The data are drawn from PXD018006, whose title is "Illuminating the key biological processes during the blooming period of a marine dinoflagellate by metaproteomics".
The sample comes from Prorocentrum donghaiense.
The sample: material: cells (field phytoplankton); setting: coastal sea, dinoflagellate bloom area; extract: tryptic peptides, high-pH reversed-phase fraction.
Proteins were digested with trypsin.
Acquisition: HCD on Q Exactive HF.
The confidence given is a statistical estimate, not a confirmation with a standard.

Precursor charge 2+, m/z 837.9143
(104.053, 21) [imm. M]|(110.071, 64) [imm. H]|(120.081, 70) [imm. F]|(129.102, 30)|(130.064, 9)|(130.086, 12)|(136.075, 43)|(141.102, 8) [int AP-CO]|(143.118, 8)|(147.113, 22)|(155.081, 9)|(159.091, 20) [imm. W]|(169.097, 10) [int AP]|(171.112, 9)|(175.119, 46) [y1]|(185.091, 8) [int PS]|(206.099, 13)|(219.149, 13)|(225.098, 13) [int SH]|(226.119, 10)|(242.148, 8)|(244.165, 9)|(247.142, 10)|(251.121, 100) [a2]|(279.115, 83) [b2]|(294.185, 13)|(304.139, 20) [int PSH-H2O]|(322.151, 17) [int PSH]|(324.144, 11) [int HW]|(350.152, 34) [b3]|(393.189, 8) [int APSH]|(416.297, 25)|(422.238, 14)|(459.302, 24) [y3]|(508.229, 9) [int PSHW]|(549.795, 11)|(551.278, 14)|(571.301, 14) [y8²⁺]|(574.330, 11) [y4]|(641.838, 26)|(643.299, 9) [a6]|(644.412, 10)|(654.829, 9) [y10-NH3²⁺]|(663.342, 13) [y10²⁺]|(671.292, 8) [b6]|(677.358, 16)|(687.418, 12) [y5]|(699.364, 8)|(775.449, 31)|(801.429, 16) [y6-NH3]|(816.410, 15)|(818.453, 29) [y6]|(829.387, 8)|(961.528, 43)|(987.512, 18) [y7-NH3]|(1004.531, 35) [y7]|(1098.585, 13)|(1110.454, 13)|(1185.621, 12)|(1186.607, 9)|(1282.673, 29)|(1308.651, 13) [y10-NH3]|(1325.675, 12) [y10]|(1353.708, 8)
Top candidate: MFAPSHWMLDK[+43.0058]LR 0.70
Precursor neutral mass: 1673.814 Da